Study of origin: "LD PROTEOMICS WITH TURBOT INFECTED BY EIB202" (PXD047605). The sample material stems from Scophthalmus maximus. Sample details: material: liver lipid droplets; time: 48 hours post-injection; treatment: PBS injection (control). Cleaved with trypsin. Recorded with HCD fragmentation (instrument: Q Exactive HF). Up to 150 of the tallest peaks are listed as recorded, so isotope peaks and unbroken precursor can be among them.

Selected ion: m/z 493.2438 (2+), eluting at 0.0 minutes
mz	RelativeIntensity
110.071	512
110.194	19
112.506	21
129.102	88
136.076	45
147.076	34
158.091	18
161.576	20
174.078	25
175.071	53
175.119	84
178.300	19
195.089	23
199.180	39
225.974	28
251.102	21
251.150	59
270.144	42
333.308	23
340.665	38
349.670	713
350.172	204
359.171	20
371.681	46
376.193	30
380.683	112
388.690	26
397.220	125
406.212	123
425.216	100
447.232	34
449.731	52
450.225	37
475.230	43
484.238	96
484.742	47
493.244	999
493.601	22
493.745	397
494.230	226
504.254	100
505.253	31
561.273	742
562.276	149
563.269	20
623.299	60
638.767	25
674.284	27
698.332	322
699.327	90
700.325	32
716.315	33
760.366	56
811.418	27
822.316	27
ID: SSLHGGAGGSR
Match confidence: 0.99
PTMs: none
Molecular formula: C38H64N16O15
Mass error: -0.7 ppm
Bond coverage: 8 of 10
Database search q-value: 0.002
Measured neutral mass: 984.473 Da
Identified fragments: immonium H = 110.071, a2 = 147.076, y1-NH3 = 158.091, b2 = 175.071, y1 = 175.119, int HG = 195.089, int LH = 251.150, b3-H2O = 270.144, y8-H2O++ = 340.665, y8++ = 349.670, y8++ 13C = 350.172, y4-NH3 = 359.171, y4 = 376.193, a4 = 397.220, y9++ = 406.212, b4 = 425.216, y5 = 447.232, y10++ = 449.731, precursor-H2O++ = 484.238, precursor-H2O++ 13C = 484.742, precursor++ = 493.244, precursor++ 13C = 493.745, y6 = 504.254, y6 13C = 505.253, y7 = 561.273, y7 13C = 562.276, y8 = 698.332, y9 = 811.418